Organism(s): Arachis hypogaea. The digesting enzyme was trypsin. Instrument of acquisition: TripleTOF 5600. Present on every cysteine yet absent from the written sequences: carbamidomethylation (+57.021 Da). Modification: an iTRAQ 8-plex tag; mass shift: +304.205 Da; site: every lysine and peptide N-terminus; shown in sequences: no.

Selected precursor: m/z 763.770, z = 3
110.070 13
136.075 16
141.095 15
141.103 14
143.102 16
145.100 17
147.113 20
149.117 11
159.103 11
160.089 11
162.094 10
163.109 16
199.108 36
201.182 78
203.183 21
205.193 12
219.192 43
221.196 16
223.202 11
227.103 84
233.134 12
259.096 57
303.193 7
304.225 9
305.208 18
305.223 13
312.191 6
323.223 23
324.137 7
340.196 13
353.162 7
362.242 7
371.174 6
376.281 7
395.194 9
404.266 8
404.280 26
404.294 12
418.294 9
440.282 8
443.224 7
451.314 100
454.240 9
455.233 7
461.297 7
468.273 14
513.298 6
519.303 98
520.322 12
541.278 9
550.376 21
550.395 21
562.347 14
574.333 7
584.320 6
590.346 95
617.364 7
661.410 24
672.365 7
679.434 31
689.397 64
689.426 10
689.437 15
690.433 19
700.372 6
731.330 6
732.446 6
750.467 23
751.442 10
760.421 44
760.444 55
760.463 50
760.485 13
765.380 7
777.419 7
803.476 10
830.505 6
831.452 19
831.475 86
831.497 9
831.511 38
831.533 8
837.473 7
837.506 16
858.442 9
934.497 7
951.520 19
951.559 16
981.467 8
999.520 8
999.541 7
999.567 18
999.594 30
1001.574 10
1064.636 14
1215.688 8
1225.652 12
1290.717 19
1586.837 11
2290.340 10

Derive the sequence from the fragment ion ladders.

At charge 3+, a precursor m/z of 763.770 gives a neutral mass of 2288.288 Da.

y fragments, read from the C-terminus, starting with one water and one proton (19.018):
y1 451.314: +432.296 = K(+304.21)
y2 550.395: +99.081 = V
y3 679.434: +129.039 = E
y4 750.467: +71.033 = A
y5 837.506: +87.039 = S
y6 951.559: +114.053 = N
y7 1064.636: +113.077 = L/I
y9 1290.717: +226.081 = tentatively E + P, order unknown
Subtracting the last y ion from MH+: 998.58 = an unassigned stretch

Reading from the N-terminal end, the b series starts at a proton (1.007):
b1 404.280: +403.273 = V with the terminal +304.21
b2 519.303: +115.023 = D
b3 590.346: +71.043 = A
b4 689.426: +99.080 = V
b5 760.444: +71.018 = A
b6 831.497: +71.053 = A

Across the two ladders, b 831.497 to the complement of y 1290.717: 168.09 = tentatively A + P, order unknown

Sequence with mass gaps: VDAVAA[168.09 Da][226.081 Da]LNSAEVK. Leu and Ile weigh the same, so both are written L.

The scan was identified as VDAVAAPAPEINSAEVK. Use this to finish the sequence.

The gap of 168.09 is PA, calculated 168.090.
The gap of 226.081 is PE, calculated 226.095.
Total: 2288.284 Da calculated, 2288.288 Da from the precursor.

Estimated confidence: very high
Fragment matches:
ion	m/z
y1	451.314
b2	519.303
b3	590.346
b5	760.444
y3	679.434
b1	404.280
y3-H2O	661.410
y4	750.467
y2	550.395
y9	1290.717
b8	999.567
y5	837.506
y6	951.559
a3	562.347
y7	1064.636
b10	1225.652
b4	689.426
int. PAPE	395.194
b6	831.497
a1	376.281
y10-H2O 2+	672.365
y6-NH3	934.497
y4-H2O	732.446